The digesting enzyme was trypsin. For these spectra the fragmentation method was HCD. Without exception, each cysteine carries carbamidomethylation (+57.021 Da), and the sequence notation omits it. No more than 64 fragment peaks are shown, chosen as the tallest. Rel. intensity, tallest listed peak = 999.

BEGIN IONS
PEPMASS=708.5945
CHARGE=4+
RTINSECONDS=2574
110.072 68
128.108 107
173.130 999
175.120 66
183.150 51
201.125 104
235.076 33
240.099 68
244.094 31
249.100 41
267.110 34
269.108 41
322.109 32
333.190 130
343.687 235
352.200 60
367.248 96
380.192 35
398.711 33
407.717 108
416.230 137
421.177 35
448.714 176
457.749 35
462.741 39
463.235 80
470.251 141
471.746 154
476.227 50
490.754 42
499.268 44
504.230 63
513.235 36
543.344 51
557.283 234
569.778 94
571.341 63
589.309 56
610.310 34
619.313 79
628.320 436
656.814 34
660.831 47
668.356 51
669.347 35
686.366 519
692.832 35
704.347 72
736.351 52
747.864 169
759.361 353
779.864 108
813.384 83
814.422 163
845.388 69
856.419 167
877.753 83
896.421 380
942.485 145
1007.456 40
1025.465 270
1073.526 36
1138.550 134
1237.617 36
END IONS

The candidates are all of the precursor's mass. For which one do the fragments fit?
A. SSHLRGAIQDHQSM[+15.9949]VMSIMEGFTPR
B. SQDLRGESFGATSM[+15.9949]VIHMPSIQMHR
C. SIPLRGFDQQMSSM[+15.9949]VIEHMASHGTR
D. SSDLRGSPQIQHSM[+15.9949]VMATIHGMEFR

SIPLRGFDQQMSSM[+15.9949]VIEHMASHGTR, choice C.

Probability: 0.99
Explained peaks: Imm-H 110.072; a2+ 173.130; y1+ 175.120; b2+ 201.125; internal SM[+15.9949] 235.076; internal DQ 244.094; internal EH-H2O 249.100; internal EH 267.110; internal HM 269.108; internal SSM[+15.9949] 322.109; y3+ 333.190; internal PLR 367.248; y10+++ 380.192; internal SSM[+15.9949]V 421.177; y8++ 448.714; y4+ 470.251; internal RGFD 476.227; y9-H2O++ 504.230; y9++ 513.235; y5+ 557.283; y10++ 569.778; internal PLRGF 571.341; y6-H2O+ 610.310; y11++ 619.313; y6+ 628.320; y12-CH4SO++ 660.831; internal PLRGFD 686.366; y12++ 692.832; y13-CH4SO++ 704.347; y13++ 736.351; y14-CH4SO++ 747.864; y7+ 759.361; y14++ 779.864; y15-CH4SO++ 813.384; y15++ 845.388; y23+++ 877.753; y8+ 896.421; y9-H2O+ 1007.456; y9+ 1025.465; y10+ 1138.550; y11+ 1237.617